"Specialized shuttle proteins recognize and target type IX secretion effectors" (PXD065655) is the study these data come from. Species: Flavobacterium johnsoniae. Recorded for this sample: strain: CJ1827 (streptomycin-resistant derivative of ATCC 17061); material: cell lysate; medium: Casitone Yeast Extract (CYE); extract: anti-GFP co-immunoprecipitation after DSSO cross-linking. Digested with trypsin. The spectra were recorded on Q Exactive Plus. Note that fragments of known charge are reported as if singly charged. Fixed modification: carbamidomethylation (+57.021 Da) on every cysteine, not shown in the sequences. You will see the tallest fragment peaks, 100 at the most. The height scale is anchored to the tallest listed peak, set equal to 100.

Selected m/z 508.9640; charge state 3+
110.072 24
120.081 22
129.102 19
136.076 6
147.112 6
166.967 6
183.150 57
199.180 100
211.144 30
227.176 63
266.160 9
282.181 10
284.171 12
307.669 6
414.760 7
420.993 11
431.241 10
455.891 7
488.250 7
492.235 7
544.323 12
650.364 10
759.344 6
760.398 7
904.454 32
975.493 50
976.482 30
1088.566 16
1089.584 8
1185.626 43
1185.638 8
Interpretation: IIIPLAGSSEIFHK
Reliability: 99%
Mods: none | Chemical formula: C72H117N17O19 | Share of listed intensity explained: 83% | From protein: Nucleotidyl transferase (Fjoh_0349, A5FN27) | Protein positions: 4-17 | Species: Flavobacterium johnsoniae | Neutral mass: 1523.870 Da | Order not shown by the fragments: G7-S8, S9-E10
Annotation:
147.11: y1
284.17: y2
431.24: y3
544.32: y4
760.40: y6
904.45: y8
975.49: y9
488.25: y9^2+
1088.57: y10
1185.63: y11
227.18: b2
129.10: y1-H2O
266.16: y2-H2O
199.18: a2
183.15: int IP-CO
211.14: int IP
282.18: int PLA
110.07: H immonium
120.08: F immonium